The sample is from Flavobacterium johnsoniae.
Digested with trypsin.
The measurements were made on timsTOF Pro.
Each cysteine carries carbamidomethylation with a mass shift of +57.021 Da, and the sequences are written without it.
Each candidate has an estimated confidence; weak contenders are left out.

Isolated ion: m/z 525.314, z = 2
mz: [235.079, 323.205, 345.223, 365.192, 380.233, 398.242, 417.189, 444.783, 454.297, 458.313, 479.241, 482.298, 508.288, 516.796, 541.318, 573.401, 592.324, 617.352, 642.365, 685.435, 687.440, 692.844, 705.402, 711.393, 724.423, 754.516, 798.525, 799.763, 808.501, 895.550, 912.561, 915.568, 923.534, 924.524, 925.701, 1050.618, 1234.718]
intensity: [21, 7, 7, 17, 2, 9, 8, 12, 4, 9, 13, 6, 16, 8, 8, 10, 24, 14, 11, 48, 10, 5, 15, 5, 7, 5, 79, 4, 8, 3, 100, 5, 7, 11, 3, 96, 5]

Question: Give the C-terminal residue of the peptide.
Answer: Arginine (R)

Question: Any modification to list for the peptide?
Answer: No, there is none to report.

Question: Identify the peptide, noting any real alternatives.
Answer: HNINLLGLR (confident, 99%)

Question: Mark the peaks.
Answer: 235.079 -> b2-NH3 | 345.223 -> y3 | 365.192 -> b3 | 398.242 -> internal-NLLG | 458.313 -> y4 | 479.241 -> b4 | 516.796 -> prec-NH3^2 | 592.324 -> b5 | 685.435 -> y6 | 705.402 -> b6 | 798.525 -> y7 | 895.550 -> y8-NH3 | 912.561 -> y8

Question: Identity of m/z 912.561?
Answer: m/z 912.561 is assigned as y8, that is, the last 8 residues (NINLLGLR), charge 1+.

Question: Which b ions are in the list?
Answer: b3, b4, b5 and b6.

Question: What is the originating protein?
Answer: Magnesium chelatase (BKM63_21225, A0A1J7C2I7), residues 63 to 71; it is shared, with other genes numbering 1.